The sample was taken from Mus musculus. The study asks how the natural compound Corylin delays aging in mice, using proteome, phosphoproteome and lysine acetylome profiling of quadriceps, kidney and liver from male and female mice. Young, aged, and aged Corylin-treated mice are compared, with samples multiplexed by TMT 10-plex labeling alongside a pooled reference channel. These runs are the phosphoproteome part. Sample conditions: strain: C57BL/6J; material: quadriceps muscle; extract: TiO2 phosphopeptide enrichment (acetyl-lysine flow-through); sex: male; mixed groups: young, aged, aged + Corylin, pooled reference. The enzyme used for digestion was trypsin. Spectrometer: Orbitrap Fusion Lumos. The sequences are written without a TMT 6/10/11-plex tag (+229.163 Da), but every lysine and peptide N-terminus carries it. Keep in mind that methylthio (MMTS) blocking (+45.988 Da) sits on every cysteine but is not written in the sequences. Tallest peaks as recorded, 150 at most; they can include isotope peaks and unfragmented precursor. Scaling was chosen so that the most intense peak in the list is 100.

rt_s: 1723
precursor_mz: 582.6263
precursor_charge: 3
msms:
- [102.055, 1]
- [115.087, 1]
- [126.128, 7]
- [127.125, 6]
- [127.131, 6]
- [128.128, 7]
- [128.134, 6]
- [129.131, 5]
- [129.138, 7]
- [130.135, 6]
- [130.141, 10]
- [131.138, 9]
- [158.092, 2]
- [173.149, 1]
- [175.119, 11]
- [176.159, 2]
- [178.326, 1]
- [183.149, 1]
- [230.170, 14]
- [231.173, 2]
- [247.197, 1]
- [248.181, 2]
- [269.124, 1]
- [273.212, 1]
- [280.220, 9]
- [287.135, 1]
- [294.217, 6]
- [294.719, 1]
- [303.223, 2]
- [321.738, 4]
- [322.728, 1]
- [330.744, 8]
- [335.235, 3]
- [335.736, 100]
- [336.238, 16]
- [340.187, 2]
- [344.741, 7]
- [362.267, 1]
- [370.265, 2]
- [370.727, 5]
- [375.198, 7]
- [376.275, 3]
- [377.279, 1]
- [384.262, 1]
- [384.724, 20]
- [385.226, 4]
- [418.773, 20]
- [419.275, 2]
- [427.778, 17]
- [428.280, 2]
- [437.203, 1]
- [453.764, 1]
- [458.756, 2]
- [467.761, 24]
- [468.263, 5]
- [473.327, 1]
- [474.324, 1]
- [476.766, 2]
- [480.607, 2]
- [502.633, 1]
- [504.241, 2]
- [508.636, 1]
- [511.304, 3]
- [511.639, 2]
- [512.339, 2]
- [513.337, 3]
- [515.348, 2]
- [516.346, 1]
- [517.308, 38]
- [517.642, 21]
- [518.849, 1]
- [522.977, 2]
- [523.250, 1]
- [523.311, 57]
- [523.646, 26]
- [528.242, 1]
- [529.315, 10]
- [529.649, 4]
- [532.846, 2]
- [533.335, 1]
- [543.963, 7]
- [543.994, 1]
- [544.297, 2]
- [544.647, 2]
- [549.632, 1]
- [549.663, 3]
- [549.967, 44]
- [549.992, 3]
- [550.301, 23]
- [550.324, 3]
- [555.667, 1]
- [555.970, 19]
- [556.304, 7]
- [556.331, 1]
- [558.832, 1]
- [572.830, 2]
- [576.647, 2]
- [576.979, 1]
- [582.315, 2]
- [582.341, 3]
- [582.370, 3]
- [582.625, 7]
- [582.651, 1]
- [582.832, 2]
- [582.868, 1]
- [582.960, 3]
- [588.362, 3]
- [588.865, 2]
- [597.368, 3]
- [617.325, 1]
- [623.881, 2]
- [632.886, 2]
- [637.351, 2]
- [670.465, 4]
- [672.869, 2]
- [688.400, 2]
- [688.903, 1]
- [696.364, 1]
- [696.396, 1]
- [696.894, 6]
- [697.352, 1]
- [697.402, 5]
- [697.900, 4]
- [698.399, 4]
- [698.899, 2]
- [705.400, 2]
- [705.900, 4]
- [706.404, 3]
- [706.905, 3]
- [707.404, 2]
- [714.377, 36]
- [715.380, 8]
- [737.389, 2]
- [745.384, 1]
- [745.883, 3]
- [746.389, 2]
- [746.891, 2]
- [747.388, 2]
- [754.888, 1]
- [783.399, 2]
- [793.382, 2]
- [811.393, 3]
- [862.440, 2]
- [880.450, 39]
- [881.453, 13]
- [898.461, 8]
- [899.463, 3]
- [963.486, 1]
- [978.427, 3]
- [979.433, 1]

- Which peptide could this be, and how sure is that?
  1. KT(+79.97)PS(+79.97)PIEAER [0.99]

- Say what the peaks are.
  335.736 b2-H3PO4++, 549.967 p-H3PO4+++, 880.450 y8-H3PO4, 714.377 y6, 467.761 b4-H3PO4++, 550.301 p-H3PO4+++ isotope, 384.724 b2++, 336.238 b2-H3PO4++ isotope, 230.170 tag ion, 881.453 y8-H3PO4 isotope, 175.119 y1, 130.141 reporter ion, 131.138 reporter ion, 715.380 y6 isotope, 128.128 reporter ion, 582.625 p+++, 375.198 y3, 126.128 reporter ion, 129.138 reporter ion, 127.125 reporter ion, 294.217 b1++, 128.134 reporter ion, 127.131 reporter ion, 130.135 reporter ion, 468.263 b4-H3PO4++ isotope, 129.131 reporter ion, 670.465 b2-H3PO4, 385.226 b2++ isotope, 978.427 y8, 737.389 b9-H3PO4++, 504.241 y4, 783.399 y7-H3PO4, 637.351 b7-H3PO4++, 158.092 y1-NH3, 572.830 b6-H3PO4++, 231.173 tag ion isotope, 672.869 b8-H3PO4++, 340.187 PIE internal, 384.262 b3-H3PO4++, 696.364 y6-H2O, 697.352 y6-NH3, 979.433 y8 isotope, 102.055 imm E, 617.325 y5, 294.719 b1++ isotope, 287.135 y2-NH3

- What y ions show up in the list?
  y1, y3, y4, y5, y6 and y8.

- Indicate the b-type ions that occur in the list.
  b1 and b2.

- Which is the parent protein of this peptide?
  Titin (Ttn, A2ASS6), residues 12868 to 12877.

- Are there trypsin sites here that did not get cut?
  After K1; 1 in total.